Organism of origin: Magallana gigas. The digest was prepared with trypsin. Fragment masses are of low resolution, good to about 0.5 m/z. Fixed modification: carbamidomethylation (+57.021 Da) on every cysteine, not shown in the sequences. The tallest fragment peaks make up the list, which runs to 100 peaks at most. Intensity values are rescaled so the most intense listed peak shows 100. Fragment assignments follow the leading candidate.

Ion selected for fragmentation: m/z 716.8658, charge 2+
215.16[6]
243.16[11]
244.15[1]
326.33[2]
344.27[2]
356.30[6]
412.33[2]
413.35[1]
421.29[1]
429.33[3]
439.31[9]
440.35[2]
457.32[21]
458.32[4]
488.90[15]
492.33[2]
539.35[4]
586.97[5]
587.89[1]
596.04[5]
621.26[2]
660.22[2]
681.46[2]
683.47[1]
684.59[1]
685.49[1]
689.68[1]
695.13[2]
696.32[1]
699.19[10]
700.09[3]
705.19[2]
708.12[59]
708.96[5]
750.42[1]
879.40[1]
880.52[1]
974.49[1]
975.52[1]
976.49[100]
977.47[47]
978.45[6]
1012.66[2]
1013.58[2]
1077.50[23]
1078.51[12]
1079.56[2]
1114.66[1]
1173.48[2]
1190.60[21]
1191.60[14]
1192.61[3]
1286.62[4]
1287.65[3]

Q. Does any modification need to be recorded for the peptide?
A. No.

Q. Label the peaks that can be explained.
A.
m/z 492.33: y4
m/z 976.49: y8
m/z 488.90: y8++
m/z 1077.50: y9 +T
m/z 539.35: y9++
m/z 1190.60: y10 +L
m/z 596.04: y10++
m/z 660.22: y11++ +E
m/z 243.16: b2 +LE
m/z 356.30: b3 +L
m/z 457.32: b4 +T
m/z 1286.62: b11
m/z 586.97: y10-H2O++
m/z 439.31: b4-H2O
m/z 215.16: a2
m/z 429.33: a4
m/z 708.12: precursor-H2O++
m/z 458.32: b4 13C
m/z 977.47: y8 13C
m/z 1078.51: y9 13C
m/z 1191.60: y10 13C
m/z 1287.65: b11 13C

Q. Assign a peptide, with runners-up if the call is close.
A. LELTPEEETMIK
Match probability: 99%
Next best: -